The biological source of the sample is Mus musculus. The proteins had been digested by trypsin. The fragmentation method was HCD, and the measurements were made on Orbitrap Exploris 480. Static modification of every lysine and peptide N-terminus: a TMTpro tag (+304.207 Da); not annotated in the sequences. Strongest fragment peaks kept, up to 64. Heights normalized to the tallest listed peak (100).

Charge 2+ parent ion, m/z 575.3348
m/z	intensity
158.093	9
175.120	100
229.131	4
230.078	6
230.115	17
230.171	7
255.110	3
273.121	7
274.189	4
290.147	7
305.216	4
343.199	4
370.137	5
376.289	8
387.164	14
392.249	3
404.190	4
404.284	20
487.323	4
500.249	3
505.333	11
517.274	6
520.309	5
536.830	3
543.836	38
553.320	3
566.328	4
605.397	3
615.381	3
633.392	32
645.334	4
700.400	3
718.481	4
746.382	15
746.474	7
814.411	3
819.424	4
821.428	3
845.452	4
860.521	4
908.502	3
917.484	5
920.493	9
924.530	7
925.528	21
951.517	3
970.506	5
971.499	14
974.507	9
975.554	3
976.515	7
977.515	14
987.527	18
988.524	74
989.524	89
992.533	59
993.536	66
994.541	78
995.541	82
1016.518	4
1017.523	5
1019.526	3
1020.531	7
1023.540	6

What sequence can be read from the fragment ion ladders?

The precursor, m/z 575.3348 with charge state 2+, has neutral mass 1148.655 Da.

y ions: C-terminus first, starting mass water plus a proton (19.018):
y1 175.120: +156.102 = R
y2 290.147: +115.027 = D
y3 404.190: +114.043 = N
y4 517.274: +113.084 = L/I
y5 645.334: +128.060 = Q
y6 746.382: +101.048 = T
Taking the last y ion from MH+ leaves 403.28 = V with the terminal +304.21

Here is the b series, read from the N-terminus and starting from a proton (1.007):
b1 404.284: +403.277 = V with the terminal +304.21
b2 505.333: +101.049 = T
b3 633.392: +128.059 = Q
b4 746.474: +113.082 = L/I
b5 860.521: +114.047 = N
b6 975.554: +115.033 = D
Delta mass, final b ion to full peptide (MH+ minus water): 156.10 = R

VTQINDR, calculated mass 1148.647 Da, is the peptide that was matched. The mass differences alone cannot distinguish L from I.

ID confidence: high, 99%
Assigned peaks: 158.093: y1-NH3; 175.120: y1; 273.121: y2-NH3; 290.147: y2; 305.216: cleaved tag; 343.199: int TQI; 376.289: a1; 387.164: y3-NH3; 404.190: y3; 404.284: b1; 487.323: b2-H2O; 500.249: y4-NH3; 505.333: b2; 517.274: y4; 566.328: parent-H2O^2+; 605.397: a3; 615.381: b3-H2O; 633.392: b3; 645.334: y5; 718.481: a4; 746.382: y6; 746.474: b4; 860.521: b5; 975.554: b6